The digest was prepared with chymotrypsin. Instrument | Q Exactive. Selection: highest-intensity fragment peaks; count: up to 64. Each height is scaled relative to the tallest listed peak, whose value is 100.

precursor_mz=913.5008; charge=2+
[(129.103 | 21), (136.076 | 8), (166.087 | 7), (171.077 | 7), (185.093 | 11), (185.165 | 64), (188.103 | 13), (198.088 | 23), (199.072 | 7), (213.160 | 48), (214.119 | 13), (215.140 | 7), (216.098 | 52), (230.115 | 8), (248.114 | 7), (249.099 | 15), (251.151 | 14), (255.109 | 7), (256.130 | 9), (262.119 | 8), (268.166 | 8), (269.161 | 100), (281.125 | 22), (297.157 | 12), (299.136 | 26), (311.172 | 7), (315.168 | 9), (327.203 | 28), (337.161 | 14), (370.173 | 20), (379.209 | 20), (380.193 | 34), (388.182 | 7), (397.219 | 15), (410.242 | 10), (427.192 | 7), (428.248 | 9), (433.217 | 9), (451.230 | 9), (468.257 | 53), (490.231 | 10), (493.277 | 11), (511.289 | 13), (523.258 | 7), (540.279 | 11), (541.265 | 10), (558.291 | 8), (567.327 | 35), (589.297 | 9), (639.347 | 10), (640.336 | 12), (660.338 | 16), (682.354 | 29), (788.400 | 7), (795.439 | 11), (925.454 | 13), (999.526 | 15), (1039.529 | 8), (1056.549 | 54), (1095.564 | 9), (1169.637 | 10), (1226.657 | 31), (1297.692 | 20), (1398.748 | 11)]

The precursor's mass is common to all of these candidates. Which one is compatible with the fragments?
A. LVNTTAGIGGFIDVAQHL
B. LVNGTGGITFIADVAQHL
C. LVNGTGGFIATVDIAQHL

Candidate A. In terms of matched b and y ions, the counts are 15 for A, 7 for B and 6 for C.

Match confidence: high
Assignments: a2 185.165; int. NT-CO 188.103; int. NT-H2O 198.088; b2 213.160; int. VN 214.119; int. NT 216.098; int. TAG 230.115; y2-H2O 251.151; int. GGF 262.119; y2 269.161; int. VNT-H2O 297.157; int. VNT 315.168; b3 327.203; int. AQH 337.161; y3-H2O 379.209; y3-NH3 380.193; int. NTTA 388.182; y3 397.219; b4-H2O 410.242; b4 428.248; y4-NH3 451.230; y4 468.257; b5-H2O 511.289; y5 567.327; b7-H2O 639.347; b7-NH3 640.336; y6 682.354; y7 795.439; y9 999.526; y10-NH3 1039.529; y10 1056.549; y11 1169.637; y12 1226.657; y13 1297.692; y14 1398.748